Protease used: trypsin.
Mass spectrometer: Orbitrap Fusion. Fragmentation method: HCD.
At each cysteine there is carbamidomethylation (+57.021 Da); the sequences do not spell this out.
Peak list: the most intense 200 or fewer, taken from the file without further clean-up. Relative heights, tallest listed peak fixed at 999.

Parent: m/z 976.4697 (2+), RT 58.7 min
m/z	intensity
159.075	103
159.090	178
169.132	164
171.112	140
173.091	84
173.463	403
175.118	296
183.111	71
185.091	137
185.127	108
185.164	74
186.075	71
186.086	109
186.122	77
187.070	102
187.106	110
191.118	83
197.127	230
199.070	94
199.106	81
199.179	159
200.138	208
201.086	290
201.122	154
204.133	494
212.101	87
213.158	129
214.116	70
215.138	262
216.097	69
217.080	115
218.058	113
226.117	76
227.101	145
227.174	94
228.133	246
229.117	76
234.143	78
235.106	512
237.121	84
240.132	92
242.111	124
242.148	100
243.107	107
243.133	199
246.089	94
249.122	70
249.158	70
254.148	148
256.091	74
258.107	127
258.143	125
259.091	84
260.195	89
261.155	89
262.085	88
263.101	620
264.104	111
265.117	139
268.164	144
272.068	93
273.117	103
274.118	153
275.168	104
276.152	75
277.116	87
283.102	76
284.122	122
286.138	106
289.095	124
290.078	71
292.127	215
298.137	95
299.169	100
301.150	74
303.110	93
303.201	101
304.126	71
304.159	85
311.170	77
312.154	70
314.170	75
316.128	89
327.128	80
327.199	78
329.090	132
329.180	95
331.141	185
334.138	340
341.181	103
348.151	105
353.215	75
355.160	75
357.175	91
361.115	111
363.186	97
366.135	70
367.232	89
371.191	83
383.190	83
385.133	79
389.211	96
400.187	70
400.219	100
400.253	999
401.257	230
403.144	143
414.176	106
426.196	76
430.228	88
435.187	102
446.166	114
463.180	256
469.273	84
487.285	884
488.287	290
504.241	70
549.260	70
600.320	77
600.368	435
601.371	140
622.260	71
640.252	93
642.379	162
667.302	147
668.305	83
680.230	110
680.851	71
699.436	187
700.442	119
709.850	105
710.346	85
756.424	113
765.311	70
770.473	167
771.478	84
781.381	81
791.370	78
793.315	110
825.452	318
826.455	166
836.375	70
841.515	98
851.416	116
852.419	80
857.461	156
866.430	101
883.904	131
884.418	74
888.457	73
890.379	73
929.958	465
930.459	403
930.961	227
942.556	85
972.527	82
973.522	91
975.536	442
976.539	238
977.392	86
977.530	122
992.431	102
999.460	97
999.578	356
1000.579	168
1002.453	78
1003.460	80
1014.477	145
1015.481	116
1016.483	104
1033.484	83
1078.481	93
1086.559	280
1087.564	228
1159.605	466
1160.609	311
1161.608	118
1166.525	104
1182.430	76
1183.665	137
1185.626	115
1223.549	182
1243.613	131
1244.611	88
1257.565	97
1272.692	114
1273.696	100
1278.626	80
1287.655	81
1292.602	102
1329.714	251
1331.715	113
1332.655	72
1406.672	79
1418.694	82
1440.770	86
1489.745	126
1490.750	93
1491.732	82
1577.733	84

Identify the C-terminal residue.
K, that is, lysine.

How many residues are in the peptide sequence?
19 residues in total.

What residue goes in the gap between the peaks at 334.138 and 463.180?
The interval measures 129.042 and matches glutamate (E), residue mass 129.043.

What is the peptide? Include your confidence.
DFAECGLCGTAAVISPVGK (very strong)

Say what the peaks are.
186.122 = y2-H2O | 187.106 = y2-NH3 | 204.133 = y2 | 235.106 = a2 | 242.148 = int(AAV) | 254.148 = int(PVG) | 263.101 = b2 | 264.104 = b2 isotope | 301.150 = int(GTAA) | 303.201 = y3 | 316.128 = b3-H2O | 331.141 = int(CGL) | 334.138 = b3 | 341.181 = int(SPVG) | 348.151 = int(FAE) | 361.115 = int(AEC) | 400.253 = y4 | 401.257 = y4 isotope | 435.187 = a4 | 463.180 = b4 | 469.273 = y5-H2O | 487.285 = y5 | 488.287 = y5 isotope | 600.368 = y6 | 601.371 = y6 isotope | 680.230 = b6 | 699.436 = y7 | 700.442 = y7 isotope | 770.473 = y8 | 771.478 = y8 isotope | 793.315 = b7 | 841.515 = y9 | 942.556 = y10 | 999.578 = y11 | 1000.579 = y11 isotope | 1159.605 = y12 | 1160.609 = y12 isotope | 1161.608 = y12 2nd isotope | 1272.692 = y13 | 1273.696 = y13 isotope | 1329.714 = y14 | 1489.745 = y15 | 1490.750 = y15 isotope